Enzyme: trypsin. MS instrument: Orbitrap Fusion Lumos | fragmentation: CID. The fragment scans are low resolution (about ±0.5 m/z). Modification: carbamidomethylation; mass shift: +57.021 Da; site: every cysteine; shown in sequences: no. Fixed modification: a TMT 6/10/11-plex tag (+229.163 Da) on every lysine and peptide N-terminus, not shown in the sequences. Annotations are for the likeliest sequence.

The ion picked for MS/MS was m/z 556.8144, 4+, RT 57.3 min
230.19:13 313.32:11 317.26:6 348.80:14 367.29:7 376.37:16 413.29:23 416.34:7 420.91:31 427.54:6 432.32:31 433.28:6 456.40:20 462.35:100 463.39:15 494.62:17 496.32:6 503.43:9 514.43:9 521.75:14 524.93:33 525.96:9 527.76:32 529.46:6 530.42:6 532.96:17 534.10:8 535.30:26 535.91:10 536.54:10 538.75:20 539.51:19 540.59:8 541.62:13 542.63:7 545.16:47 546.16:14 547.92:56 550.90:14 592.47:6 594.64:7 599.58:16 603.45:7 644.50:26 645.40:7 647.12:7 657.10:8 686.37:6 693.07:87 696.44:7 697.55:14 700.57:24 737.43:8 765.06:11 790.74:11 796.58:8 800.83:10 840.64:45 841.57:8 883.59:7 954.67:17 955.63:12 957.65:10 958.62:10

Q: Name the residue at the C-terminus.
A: R (arginine).

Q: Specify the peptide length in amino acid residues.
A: It has 16 residues.

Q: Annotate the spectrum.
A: 432.32 y4 | 545.16 y5 +I | 644.50 y6 +V | 420.91 y8^2 +PV | 599.58 y9^2 +K | 657.10 y10^2 +D | 700.57 y11^2 +S | 765.06 y12^2 +E | 800.83 y13^2 +A | 367.29 b1 +H | 496.32 b2 +E | 313.32 b3^2 +E | 696.44 b4 +A | 348.80 b4^2 | 413.29 b5^2 +E | 514.43 b7^2 +SD | 693.07 b8^2 +K | 462.35 b8^3 | 527.76 b10^3 +PV | 840.64 y8 or b11^2 | 433.28 y4 isotope | 546.16 y5 isotope | 645.40 y6 isotope

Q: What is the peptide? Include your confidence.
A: {"HEEAESDKPVVIGSIR": "99%"}

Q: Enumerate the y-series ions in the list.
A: y4, y5, y6, y8, y9, y10, y11, y12 and y13.

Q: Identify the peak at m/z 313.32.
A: m/z 313.32: b3^2, the first 3 residues (HEE), charge 2+.